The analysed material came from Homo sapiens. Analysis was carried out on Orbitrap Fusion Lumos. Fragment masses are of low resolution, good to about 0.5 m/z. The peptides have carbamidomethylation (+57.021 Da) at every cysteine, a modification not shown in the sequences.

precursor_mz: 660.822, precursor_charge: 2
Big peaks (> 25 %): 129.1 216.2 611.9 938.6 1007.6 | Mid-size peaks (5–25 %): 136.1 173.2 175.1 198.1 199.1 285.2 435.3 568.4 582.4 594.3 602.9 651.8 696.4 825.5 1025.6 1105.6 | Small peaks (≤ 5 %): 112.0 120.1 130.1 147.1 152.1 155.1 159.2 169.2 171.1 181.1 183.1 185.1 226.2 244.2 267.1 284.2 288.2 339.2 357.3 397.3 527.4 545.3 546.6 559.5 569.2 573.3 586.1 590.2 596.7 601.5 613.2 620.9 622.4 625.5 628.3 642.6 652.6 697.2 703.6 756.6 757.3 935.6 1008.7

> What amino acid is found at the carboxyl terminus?
R, that is, arginine.

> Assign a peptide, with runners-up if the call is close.
SKS(+79.97)LENFFLR [fairly confident]

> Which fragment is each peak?
1007.6 y(8)-H3PO4, 611.9 parent-H3PO4++, 216.2 b(2), 938.6 y(7), 825.5 y(6), 1105.6 y(8), 696.4 y(5), 198.1 b(2)-H2O, 582.4 y(4), 285.2 b(3)-H3PO4, 651.8 parent-H2O++, 175.1 y(1), 568.4 y(9)-H3PO4++, 435.3 y(3), 527.4 b(5)-H3PO4, 288.2 y(2), 120.1 imm F, 1008.7 y(8)-H3PO4 isotope, 935.6 b(8)-H3PO4

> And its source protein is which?
SH3 and cysteine-rich domain-containing protein 2 (STAC2, Q6ZMT1), residues 46 to 55.

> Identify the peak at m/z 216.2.
The m/z 216.2 peak is b(2), meaning the first 2 residues (SK), charge 1+.

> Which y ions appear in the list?
y1, y2, y3, y4, y5, y6, y7 and y8.